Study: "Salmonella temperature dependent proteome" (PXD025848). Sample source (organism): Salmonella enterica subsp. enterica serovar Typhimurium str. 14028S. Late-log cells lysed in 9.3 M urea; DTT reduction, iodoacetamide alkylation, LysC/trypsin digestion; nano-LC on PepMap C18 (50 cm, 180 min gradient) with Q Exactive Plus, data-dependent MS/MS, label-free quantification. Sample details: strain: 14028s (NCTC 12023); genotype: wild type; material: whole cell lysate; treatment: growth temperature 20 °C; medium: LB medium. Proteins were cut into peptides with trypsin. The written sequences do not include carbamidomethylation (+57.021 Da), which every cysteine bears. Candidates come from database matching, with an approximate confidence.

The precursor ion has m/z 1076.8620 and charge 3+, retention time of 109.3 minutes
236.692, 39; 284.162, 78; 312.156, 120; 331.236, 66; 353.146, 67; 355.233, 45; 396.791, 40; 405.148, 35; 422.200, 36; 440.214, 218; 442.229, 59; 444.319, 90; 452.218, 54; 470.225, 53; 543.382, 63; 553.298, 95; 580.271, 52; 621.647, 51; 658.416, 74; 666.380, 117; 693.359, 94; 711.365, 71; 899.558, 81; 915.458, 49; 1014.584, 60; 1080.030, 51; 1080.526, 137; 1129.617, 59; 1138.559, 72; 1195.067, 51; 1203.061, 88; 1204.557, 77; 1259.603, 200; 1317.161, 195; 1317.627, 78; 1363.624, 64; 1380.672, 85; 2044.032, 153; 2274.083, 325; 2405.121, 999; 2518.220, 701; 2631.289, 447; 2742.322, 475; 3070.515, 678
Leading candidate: SAPDVQLLMNDSQNDQSKQN[Deamidated]DQIDVLLAK [fair] or SAPDVQLLMNDSQN[Deamidated]DQSKQNDQIDVLLAK [speculative] or SAPDVQLLMN[Deamidated]DSQNDQSKQNDQIDVLLAK [speculative]
Localization is not certain.
Peak identities (top candidate): 312.156 (int(PDV)), 331.236 (y3), 353.146 (b4-H2O), 355.233 (int(QLL)), 440.214 (int(PDVQ)), 442.229 (a5), 444.319 (y4), 452.218 (b5-H2O), 470.225 (b5), 543.382 (y5), 553.298 (int(PDVQL)), 580.271 (b6-H2O), 658.416 (y6), 666.380 (int(PDVQLL)), 693.359 (b7-H2O), 711.365 (b7), 899.558 (y8), 915.458 (y16^2), 1014.584 (y9), 1080.526 (y19^2), 1129.617 (y10), 1203.061 (y21^2), 1259.603 (y22^2), 2274.083 (y20), 2405.121 (y21), 2518.220 (y22), 2631.289 (y23), 2742.322 (y24-NH3), 3070.515 (y27)